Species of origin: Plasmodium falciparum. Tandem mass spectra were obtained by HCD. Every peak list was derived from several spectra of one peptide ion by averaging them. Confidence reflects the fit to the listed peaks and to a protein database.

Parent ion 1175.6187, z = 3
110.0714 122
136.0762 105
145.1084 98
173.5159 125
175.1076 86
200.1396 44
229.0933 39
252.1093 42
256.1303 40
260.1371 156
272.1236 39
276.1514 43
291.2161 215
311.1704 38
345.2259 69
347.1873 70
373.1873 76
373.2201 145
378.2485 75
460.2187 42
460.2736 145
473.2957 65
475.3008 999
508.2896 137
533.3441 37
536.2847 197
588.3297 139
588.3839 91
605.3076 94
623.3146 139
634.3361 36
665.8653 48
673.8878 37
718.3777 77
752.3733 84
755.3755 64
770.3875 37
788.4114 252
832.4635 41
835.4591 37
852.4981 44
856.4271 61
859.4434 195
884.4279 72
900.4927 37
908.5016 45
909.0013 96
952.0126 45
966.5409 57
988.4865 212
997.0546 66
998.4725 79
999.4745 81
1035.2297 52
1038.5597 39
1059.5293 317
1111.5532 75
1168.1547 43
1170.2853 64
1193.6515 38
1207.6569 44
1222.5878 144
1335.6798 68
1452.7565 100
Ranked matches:
- [+144.1021]-DIYSFNNINGNILSPFQLHNINTYIPSK[+144.1021] (0.99)
Modified residues: an iTRAQ 4-plex tag on the N-terminus and an iTRAQ 4-plex tag on K28
Formula: C156[13C]6H246N40[15N]2O46
Matched intensity: 60%
Bond coverage: 17 of 27
Residues the ladder does not order: N9-L13, P15-L18, H19-I21, T23-Y24
Explained peaks: 475.30 [y3], 291.22 [y1], 536.28 [b3], 260.14 [b1], 373.22 [b2], 623.31 [b4], 588.33 [y9-H2O 2+], 508.29 [a3], 110.07 [imm. H], 136.08 [imm. Y], 145.11 [tag ion], 909.00 [y14 2+ isotope], 605.31 [b4-H2O], 588.38 [y4], 752.37 [b5-H2O], 999.47 [b7 isotope], 998.47 [b7], 373.19 [int(PFQ)], 378.25 [y2], 1111.55 [b8], 884.43 [b6], 345.23 [a2], 856.43 [a6], 966.54 [y7], 665.87 [y10 2+], 952.01 [y15 2+], 908.50 [y14 2+], 852.50 [y6], 1207.66 [y20 2+], 460.22 [int(SPFQ)], 252.11 [int(HN)], 229.09 [int(NN)], 835.46 [y6-NH3], 770.39 [b5]